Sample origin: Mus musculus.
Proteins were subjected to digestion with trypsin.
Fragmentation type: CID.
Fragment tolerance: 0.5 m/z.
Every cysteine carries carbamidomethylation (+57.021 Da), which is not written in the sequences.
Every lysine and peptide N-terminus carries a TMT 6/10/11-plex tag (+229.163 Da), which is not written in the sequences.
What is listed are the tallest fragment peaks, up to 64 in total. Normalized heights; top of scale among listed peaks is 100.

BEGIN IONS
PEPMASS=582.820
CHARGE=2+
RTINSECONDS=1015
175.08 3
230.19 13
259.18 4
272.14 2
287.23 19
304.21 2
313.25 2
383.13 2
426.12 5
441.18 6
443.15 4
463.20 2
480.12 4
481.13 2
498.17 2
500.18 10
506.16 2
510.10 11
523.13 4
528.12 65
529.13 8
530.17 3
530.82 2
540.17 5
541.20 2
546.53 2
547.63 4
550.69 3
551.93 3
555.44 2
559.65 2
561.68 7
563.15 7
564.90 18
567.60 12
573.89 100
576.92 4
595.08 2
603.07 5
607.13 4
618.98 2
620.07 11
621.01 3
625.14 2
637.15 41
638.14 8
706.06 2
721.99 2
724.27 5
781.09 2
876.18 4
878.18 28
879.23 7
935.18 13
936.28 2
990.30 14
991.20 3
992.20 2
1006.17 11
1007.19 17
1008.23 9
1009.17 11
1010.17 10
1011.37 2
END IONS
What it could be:
1. GPGSPPPGNR (0.99)
PTMs: only the fixed ones
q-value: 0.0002
Assignments:
m/z 175.08: y1
m/z 259.18: a1
m/z 287.23: b1
m/z 426.12: y4-NH3
m/z 441.18: b3
m/z 443.15: y4
m/z 500.18: a4
m/z 510.10: b4-H2O
m/z 523.13: y5-NH3
m/z 528.12: b4
m/z 529.13: b4 isotope
m/z 540.17: y5
m/z 541.20: y5 isotope
m/z 573.89: parent-H2O^2
m/z 607.13: b5-H2O
m/z 620.07: y6-NH3
m/z 621.01: y6-NH3 isotope
m/z 625.14: b5
m/z 637.15: y6
m/z 638.14: y6 isotope
m/z 724.27: y7
m/z 781.09: y8
m/z 876.18: b8
m/z 878.18: y9
m/z 879.23: y9 isotope
m/z 990.30: b9
m/z 991.20: b9 isotope